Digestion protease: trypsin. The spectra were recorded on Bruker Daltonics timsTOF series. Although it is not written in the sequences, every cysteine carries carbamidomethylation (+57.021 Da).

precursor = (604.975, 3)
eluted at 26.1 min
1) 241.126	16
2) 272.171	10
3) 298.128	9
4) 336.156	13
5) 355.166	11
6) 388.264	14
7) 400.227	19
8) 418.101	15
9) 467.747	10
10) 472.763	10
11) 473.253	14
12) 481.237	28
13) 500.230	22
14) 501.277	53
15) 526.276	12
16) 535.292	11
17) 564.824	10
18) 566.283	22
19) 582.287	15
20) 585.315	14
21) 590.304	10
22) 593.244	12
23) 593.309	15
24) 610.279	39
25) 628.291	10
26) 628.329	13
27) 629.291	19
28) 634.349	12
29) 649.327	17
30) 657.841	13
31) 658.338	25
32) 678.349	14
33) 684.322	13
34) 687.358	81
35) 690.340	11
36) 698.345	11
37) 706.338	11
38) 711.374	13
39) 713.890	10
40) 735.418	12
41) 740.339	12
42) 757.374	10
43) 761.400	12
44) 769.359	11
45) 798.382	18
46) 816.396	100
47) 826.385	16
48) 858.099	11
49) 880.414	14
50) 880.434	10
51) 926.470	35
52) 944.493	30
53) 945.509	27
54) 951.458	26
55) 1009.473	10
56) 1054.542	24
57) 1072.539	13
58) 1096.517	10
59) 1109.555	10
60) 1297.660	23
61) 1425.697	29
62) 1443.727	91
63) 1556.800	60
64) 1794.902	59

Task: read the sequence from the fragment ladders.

Given a precursor m/z of 604.975 and a charge of 3+, the neutral mass equals 1811.903 Da.

From a start of water plus a proton (19.018), the y ions read from the C-terminal end:
y2 272.171: +253.153 = a gap that may be P + R (this step gives no order)
y3 400.227: +128.056 = Q
y4 501.277: +101.050 = T
y5 687.358: +186.081 = W
y6 816.396: +129.038 = E
y7 944.493: +128.097 = K
y8 1072.539: +128.046 = Q
y ion 1443.727: +371.188 = a stretch of undetermined residues
y ion 1556.800: +113.073 = L/I
Going from the last y ion to the whole peptide (MH+): 256.11 = perhaps Q + Q

That gives [256.11 Da]L[371.188 Da]QKEWTQ[253.153 Da]; these steps do not settle the rest. L stands for leucine or isoleucine, which have the same mass.

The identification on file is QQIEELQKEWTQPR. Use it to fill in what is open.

- QQ: calculated 256.117, observed 256.11
- EEL: calculated 371.169, observed 371.188
- PR: calculated 253.154, observed 253.153
The peptide's calculated mass is 1811.917 Da.

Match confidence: confident
Matched peaks: y2 +PR at 272.171; y3 +Q at 400.227; y4 +T at 501.277; y5 +W at 687.358; y6 +E at 816.396; y7 +K at 944.493; y8 +Q at 1072.539; y10²⁺ +EL at 657.841; y11 +E at 1443.727; y12 +I at 1556.800; b5 at 628.291; y6-H2O at 798.382; y7-H2O at 926.470; y8-H2O at 1054.542; y10-NH3 at 1297.660; y10-NH3²⁺ at 649.327; y11-H2O at 1425.697; b4-H2O at 481.237; b5-H2O at 610.279; b9-NH3 at 1109.555; b11-H2O²⁺ at 698.345; int(QIEE) at 500.230